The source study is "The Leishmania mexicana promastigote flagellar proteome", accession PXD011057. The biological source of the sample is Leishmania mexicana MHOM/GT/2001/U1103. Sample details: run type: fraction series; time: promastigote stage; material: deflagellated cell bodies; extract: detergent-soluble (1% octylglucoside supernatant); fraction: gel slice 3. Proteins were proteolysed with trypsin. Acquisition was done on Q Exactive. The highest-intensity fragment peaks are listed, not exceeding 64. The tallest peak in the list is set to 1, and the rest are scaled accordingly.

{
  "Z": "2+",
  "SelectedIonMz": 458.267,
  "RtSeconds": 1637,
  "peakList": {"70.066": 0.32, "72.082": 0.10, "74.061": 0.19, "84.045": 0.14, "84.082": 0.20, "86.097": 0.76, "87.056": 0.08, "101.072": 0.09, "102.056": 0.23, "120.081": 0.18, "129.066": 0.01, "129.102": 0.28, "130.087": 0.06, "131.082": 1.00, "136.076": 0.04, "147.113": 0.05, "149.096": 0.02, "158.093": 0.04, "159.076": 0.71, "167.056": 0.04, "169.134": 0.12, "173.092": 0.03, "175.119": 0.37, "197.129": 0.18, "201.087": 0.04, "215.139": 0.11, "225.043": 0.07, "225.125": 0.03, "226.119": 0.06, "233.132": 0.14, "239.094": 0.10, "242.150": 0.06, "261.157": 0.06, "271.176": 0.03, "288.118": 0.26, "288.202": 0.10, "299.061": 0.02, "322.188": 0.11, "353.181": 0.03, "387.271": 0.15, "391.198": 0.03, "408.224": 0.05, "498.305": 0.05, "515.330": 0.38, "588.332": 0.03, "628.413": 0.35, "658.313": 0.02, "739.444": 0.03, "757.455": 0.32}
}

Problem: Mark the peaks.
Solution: 175.119 = y1 +R, 288.202 = y2 +L, 387.271 = y3 +V, 515.330 = y4 +Q, 628.413 = y5 +I, 757.455 = y6 +E, 159.076 = b2 +SA, 288.118 = b3 +E, 158.093 = y1-NH3, 271.176 = y2-NH3, 498.305 = y4-NH3, 739.444 = y6-H2O, 131.082 = a2, 173.092 = int(AE-CO), 201.087 = int(AE), 242.150 = int(IQ), 72.082 = Imm-V, 84.045 = Imm-E-H2O, 86.097 = Imm-L/I, 101.072 = Imm-Q, 102.056 = Imm-E

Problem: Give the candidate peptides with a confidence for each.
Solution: SAEIQVLR
Confidence: 0.99

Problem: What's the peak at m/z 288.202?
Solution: At m/z 288.202: y2, corresponding to the last 2 residues (LR), charge 1+.

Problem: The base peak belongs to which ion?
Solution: Peak m/z 131.082 -> a2: the first 2 residues (SA), charge 1+, minus CO.

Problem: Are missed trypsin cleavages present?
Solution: No site was missed.